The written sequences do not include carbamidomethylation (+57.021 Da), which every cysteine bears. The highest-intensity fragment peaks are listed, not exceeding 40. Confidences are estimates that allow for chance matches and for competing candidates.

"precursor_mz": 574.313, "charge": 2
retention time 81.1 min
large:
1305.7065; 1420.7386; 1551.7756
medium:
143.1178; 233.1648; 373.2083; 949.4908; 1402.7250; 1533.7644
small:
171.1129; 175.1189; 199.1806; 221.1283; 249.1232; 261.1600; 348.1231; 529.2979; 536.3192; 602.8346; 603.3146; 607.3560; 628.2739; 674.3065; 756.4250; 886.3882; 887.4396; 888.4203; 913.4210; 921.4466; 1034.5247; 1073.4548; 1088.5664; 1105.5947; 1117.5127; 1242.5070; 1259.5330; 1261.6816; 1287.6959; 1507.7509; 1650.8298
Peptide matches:
1. FLMNIGVPEK, probable
Modifications: none
Elemental formula: C53H86N12O14S
Share of listed intensity explained: 7%
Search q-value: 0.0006
Protein match: Ubiquitin carboxyl-terminal hydrolase (g.32156, A0A1B6FL35)
Position in protein: 16-25
Measured neutral mass: 1146.611 Da
Order not shown by the fragments: F1-L2, N4-I5, G6-V7, P8-K10
Peak annotations:
373.2083 → y3
529.2979 → y5
756.4250 → y7
261.1600 → b2
233.1648 → a2

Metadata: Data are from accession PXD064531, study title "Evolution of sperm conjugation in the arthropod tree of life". Recorded for this sample: organism: Cuerna striata; material: spermatostyles (pooled from several males); extract: SDS-PAGE gel slice, in-gel tryptic digest; fraction: gel slice 4. Digestion of the proteins employed trypsin. Acquisition instrument: Orbitrap Fusion Lumos.